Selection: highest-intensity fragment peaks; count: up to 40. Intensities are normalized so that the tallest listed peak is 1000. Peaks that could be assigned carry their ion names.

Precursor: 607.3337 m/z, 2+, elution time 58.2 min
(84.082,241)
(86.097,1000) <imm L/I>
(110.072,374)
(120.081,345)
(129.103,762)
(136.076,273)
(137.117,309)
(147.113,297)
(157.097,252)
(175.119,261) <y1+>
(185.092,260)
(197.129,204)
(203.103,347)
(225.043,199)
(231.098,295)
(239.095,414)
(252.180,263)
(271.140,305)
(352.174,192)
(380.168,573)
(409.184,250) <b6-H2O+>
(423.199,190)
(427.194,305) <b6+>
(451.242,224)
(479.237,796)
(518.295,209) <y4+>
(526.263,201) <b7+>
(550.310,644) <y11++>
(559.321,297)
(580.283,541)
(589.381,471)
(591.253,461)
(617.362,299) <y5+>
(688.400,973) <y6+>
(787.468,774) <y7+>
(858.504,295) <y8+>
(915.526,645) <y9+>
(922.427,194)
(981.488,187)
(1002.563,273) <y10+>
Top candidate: GGPSGAVAVETIR
Confidence in the match: 99%
PTMs: none
Chemical formula: C51H88N16O18
Precursor mass error: +5.4 ppm
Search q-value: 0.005
Neutral mass: 1212.653 Da

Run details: This one is from Drosophila melanogaster. The sample: strain: S2R+; material: cells; silac mix: Hakai knockdown (heavy) vs lacZ control knockdown (light), forward. Proteins were digested with trypsin. The instrument in this experiment was Q Exactive Plus; ions were fragmented by HCD.